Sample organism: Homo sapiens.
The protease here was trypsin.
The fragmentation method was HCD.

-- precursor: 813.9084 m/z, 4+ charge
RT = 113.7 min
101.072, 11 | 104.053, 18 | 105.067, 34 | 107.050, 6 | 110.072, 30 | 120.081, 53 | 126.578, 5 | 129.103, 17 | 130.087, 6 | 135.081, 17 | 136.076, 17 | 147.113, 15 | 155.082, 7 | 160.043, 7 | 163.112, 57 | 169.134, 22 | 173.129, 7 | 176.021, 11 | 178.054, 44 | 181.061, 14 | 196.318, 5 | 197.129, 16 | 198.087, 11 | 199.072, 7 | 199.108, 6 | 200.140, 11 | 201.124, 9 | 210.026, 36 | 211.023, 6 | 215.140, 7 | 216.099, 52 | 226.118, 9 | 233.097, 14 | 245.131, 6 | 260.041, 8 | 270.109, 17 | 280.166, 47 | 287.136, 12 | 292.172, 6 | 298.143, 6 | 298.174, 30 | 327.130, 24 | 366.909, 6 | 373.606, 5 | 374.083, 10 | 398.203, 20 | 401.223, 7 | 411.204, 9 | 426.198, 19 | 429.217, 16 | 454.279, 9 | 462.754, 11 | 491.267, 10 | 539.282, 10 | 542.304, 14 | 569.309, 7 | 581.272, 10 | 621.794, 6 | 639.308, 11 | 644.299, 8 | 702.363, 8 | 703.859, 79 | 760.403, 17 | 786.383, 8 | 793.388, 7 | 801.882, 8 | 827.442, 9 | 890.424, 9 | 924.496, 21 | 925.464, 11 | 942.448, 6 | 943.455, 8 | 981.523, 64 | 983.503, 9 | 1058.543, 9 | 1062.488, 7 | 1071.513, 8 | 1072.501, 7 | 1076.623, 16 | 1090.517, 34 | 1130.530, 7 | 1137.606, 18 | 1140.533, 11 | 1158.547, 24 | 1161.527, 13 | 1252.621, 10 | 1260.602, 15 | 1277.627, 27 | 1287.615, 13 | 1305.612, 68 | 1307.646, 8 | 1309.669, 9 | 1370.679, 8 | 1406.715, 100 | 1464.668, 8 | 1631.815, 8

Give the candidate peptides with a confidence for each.
- SQAEDVRVEGSFPVTMLPGDGVGPELMHAVK - firm

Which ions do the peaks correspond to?
147.113 is y1, 454.279 is y4, 827.442 is y7, 924.496 is y8, 462.754 is y8²⁺, 981.523 is y9, 491.267 is y9²⁺, 1137.606 is y11, 569.309 is y11²⁺, 1252.621 is y12, 1309.669 is y13, 1406.715 is y14, 703.859 is y14²⁺, 760.403 is y15²⁺, 216.099 is b2, 287.136 is b3, 786.383 is b7, 1071.513 is b10, 1158.547 is b11, 1305.612 is b12, 801.882 is b15²⁺, 129.103 is y1-H2O, 130.087 is y1-NH3, 198.087 is b2-H2O, 199.072 is b2-NH3, 270.109 is b3-NH3, 1140.533 is b11-H2O, 1287.615 is b12-H2O, 644.299 is b12-H2O²⁺, 793.388 is b15-NH3²⁺, 155.082 is internal-PG, 169.134 is internal-PV-CO, 173.129 is internal-VT-CO, 197.129 is internal-PV, 201.124 is internal-VT, 233.097 is internal-TM, 245.131 is internal-FP, 327.130 is internal-PGDG, 426.198 is internal-PGDGV, 429.217 is internal-PVTM, 542.304 is internal-PVTML, 101.072 is immonium Q, 104.053 is immonium M, 110.072 is immonium H, 120.081 is immonium F